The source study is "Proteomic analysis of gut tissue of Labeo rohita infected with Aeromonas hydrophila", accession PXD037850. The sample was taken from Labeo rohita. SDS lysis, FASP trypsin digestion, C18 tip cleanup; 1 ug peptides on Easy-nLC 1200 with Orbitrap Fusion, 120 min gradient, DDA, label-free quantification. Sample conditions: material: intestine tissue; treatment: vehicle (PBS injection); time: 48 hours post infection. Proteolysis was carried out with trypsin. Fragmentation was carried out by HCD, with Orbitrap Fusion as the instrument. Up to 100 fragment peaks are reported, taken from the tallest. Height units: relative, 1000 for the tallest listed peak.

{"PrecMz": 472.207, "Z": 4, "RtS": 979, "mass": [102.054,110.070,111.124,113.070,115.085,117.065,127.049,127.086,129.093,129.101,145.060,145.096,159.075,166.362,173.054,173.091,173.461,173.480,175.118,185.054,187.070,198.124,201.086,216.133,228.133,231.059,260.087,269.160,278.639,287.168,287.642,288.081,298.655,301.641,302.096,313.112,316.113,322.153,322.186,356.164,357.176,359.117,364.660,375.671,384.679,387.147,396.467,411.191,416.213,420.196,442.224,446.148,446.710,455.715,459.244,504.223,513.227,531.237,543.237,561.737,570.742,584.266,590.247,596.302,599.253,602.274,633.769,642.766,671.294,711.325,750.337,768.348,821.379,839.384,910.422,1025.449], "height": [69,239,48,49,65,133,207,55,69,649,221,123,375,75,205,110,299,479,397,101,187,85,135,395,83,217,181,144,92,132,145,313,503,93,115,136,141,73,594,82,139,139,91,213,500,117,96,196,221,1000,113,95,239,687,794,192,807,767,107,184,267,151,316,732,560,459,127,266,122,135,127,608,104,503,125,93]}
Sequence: SKAEDASGDDAAGDHHFR
Certainty: 99%
Next best: none in contention
Modified residues: none
Monoisotopic mass: 1884.7987 Da
Share of listed intensity explained: 83%
Neutral mass: 1884.799 Da
Marked peaks: {"420.196": "y7++", "513.227": "y9++", "459.244": "y3", "531.237": "b5", "596.302": "y4", "455.715": "y8++", "768.348": "y6", "322.186": "y2", "599.253": "y11++", "298.655": "y4++", "839.384": "y7", "384.679": "y6++", "602.274": "b6", "175.118": "y1", "216.133": "b2", "159.075": "int AS", "590.247": "y11-H2O++", "288.081": "int GDD", "570.742": "y10++", "642.766": "y12++", "446.710": "y8-H2O++", "110.070": "immonium H", "145.060": "int SG", "416.213": "b4", "231.059": "int DD", "375.671": "y6-H2O++", "127.049": "int SG-H2O", "173.054": "int GD", "411.191": "y7-H2O++", "504.223": "y9-H2O++", "187.070": "int DA", "561.737": "y10-H2O++", "260.087": "int SGD", "584.266": "b6-H2O", "269.160": "b3-H2O", "316.113": "int AED", "359.117": "int GDDA", "711.325": "y5", "201.086": "int AE", "117.065": "int SG-CO", "287.168": "b3", "750.337": "y6-H2O", "910.422": "y8", "671.294": "b7-H2O", "387.147": "int AEDA", "302.096": "int DDA", "173.091": "int AE-CO", "821.379": "y7-H2O", "1025.449": "y9", "301.641": "b6++", "364.660": "b8-H2O++", "198.124": "b2-H2O", "356.164": "y5++", "102.054": "immonium E"}